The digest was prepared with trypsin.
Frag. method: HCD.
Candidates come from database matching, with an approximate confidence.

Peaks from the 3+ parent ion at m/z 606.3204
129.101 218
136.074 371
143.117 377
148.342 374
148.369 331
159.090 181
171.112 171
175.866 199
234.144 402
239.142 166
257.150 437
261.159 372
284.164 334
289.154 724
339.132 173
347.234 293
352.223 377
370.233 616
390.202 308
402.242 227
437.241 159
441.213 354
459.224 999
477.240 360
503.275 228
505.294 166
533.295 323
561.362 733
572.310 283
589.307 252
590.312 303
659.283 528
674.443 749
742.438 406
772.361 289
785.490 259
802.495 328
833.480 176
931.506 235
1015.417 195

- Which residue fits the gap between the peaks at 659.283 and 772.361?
  Between the peaks lies a gap of 113.078, matching leucine or isoleucine (L/I), for which the residue mass is 113.084.

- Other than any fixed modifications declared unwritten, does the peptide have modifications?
  No modifications to list.

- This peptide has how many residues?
  15 residues in total.

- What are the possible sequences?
  NKWDDLNEQLTLLSK
P(correct): 99%
Could also be: none in contention

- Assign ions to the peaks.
  674.443 y6
561.362 y5
659.283 b5
234.144 y2
802.495 y7
347.234 y3
772.361 b6
785.490 y7-NH3
129.101 y1-H2O
159.090 Imm-W

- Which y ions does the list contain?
  y2, y3, y5, y6 and y7.

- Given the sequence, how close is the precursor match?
  The calculated m/z equals 606.3195; accordingly, the error equals +1.5 ppm.